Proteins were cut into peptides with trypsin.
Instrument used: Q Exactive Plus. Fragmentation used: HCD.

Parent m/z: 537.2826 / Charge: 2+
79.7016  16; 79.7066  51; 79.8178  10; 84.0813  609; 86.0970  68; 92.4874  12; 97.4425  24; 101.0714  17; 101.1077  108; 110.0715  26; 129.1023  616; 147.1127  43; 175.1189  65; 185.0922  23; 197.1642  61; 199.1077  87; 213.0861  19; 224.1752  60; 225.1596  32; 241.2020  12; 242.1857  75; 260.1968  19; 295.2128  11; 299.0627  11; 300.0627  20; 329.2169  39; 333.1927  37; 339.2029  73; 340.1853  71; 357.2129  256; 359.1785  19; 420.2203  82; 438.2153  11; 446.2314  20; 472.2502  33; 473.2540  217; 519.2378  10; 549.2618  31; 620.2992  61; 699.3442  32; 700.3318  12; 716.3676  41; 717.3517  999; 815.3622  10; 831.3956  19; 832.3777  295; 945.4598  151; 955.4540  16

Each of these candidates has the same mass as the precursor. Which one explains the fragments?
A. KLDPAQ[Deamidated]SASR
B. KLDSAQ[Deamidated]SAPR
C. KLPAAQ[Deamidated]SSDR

KLDPAQ[Deamidated]SASR, listed as A.

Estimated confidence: 0.99
Marked peaks:
ion	m/z
imm K-NH3	84.0813
imm L/I	86.0970
a1	101.1077
y1	175.1189
int DP-CO	185.0922
int DP	213.0861
b2-H2O	224.1752
b2-NH3	225.1596
b2	242.1857
a3	329.2169
b3-H2O	339.2029
b3-NH3	340.1853
b3	357.2129
y7(2+)	359.1785
y4	420.2203
y5	549.2618
y6	620.2992
y7-H2O	699.3442
y7-NH3	700.3318
y7	717.3517
y8	832.3777
y9	945.4598